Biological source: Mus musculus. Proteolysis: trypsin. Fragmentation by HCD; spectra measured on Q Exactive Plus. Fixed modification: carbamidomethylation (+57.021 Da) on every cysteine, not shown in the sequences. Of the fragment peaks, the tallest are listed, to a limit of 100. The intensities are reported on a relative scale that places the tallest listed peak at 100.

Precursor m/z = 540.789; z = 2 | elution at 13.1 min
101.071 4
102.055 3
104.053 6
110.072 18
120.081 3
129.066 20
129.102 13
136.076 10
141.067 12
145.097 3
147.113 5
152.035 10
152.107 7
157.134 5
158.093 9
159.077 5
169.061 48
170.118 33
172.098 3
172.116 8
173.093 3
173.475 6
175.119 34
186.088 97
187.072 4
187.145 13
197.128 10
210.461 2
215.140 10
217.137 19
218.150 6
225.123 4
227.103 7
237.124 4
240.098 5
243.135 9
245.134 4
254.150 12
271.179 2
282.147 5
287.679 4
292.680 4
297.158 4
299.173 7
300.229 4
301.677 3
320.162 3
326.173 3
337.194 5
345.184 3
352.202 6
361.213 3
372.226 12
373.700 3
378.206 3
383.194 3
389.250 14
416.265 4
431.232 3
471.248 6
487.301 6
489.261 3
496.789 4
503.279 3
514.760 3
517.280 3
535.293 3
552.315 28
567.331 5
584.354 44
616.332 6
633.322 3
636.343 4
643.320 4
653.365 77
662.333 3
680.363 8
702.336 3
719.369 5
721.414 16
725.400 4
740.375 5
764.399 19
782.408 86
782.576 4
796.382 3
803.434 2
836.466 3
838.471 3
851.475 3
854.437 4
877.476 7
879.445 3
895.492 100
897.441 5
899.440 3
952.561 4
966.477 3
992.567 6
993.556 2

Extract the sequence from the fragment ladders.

Taking the precursor at m/z 540.789 with its charge of 2+, we get a neutral mass of 1079.563 Da.

With water plus a proton (19.018) as the starting point, the y ladder from the C-terminus reads:
y1 175.119: +156.101 = R
y? 389.250: +214.131 = possibly L/I + T
y? 552.315: +163.065 = Y
y? 653.365: +101.050 = T
y? 782.408: +129.043 = E
y? 895.492: +113.084 = L/I
From: last y ion; to: whole peptide (MH+); difference: 185.08 = possibly A + N, or G + Q

b ions in order from the N-terminus, measured from a proton (1.007):
b2 186.088: +185.081 = possibly A + N, or G + Q
b3 299.173: +113.085 = L/I

What the steps support is [185.081]LETY[214.131]R; they leave the rest open. Any L could be I.

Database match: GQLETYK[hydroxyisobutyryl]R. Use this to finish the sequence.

GQ accounts for the 185.081 gap (calc. 185.080).
K[hydroxyisobutyryl] accounts for the 214.131 gap (calc. 214.132).
Whole peptide: calculated 1079.561 Da, measured 1079.563.

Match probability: 90%
Fragment annotation: 895.49 -> y6 | 186.09 -> b2 | 782.41 -> y5 | 653.37 -> y4 | 169.06 -> b2-NH3 | 175.12 -> y1 | 552.32 -> y3 | 764.40 -> y5-H2O | 389.25 -> y2 | 372.23 -> y2-NH3 | 136.08 -> imm. Y | 215.14 -> int LE-CO | 158.09 -> a2 | 243.14 -> int LE | 299.17 -> b3 | 877.48 -> y6-H2O | 282.15 -> b3-NH3 | 101.07 -> imm. Q | 225.12 -> int LE-H2O | 636.34 -> y4-NH3 | 535.29 -> y3-NH3 | 378.21 -> int YK[hydroxyisobutyryl] | 102.06 -> imm. E | 383.19 -> y5-NH3++ | 503.28 -> y7-H2O++ | 271.18 -> a3